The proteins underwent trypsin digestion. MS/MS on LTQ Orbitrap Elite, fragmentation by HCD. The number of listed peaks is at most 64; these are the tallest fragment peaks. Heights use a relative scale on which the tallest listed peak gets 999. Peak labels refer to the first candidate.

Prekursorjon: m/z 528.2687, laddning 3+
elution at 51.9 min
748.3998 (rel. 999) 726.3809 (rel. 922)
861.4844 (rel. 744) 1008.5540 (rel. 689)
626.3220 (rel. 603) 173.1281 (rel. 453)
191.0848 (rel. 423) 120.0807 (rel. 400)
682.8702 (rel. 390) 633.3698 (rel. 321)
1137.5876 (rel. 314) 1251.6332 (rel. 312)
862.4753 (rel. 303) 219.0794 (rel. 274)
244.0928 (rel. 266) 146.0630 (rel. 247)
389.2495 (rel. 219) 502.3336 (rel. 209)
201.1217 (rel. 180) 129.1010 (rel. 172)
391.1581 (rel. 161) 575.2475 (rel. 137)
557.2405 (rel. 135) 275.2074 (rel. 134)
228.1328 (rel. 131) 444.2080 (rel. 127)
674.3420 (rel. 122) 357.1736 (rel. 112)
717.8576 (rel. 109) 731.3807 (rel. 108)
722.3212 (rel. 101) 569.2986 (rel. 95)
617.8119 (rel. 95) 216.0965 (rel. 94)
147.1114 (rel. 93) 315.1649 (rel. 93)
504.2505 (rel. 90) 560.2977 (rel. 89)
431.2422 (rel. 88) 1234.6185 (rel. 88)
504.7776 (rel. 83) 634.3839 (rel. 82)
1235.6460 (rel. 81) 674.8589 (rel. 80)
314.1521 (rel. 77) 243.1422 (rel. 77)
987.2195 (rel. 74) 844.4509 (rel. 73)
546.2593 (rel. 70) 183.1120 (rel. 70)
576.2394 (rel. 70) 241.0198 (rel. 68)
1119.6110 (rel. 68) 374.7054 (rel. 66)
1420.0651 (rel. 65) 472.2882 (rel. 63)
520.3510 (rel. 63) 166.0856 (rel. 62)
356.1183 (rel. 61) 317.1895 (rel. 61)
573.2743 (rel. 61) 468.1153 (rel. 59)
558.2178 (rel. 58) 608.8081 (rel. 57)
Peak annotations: F immonium = 120.0807, y1-H2O = 129.1010, y1 = 147.1114, internal SL-CO = 173.1281, internal SL-H2O = 183.1120, a2 = 191.0848, internal SL = 201.1217, internal NE-CO = 216.0965, b2 = 219.0794, internal LN = 228.1328, internal NK = 243.1422, internal NE = 244.0928, y2 = 275.2074, b3-H2O = 314.1521, internal SLN = 315.1649, y5(2+) = 317.1895, internal LNE = 357.1736, y6(2+) = 374.7054, y3 = 389.2495, internal NEF = 391.1581, y7(2+) = 431.2422, internal SLNE = 444.2080, y4 = 502.3336, y8(2+) = 504.7776, b5-H2O = 557.2405, b5-NH3 = 558.2178, y9-H2O(2+) = 560.2977, y9(2+) = 569.2986, b5 = 575.2475, y10-NH3(2+) = 617.8119, y10(2+) = 626.3220, y5 = 633.3698, y11-NH3(2+) = 674.3420, y11(2+) = 682.8702, y12-NH3(2+) = 717.8576, b6 = 722.3212, y12(2+) = 726.3809, y6-NH3 = 731.3807, y6 = 748.3998, y7-NH3 = 844.4509, y7 = 861.4844, y8 = 1008.5540, y9 = 1137.5876, y10-NH3 = 1234.6185, y10 = 1251.6332
Match: MSLNEFIDMLNKK
Est. probability: 99%
Modified residues: none
Error: -3.3 ppm
Share of listed intensity explained: 86%
Measured neutral mass: 1581.784 Da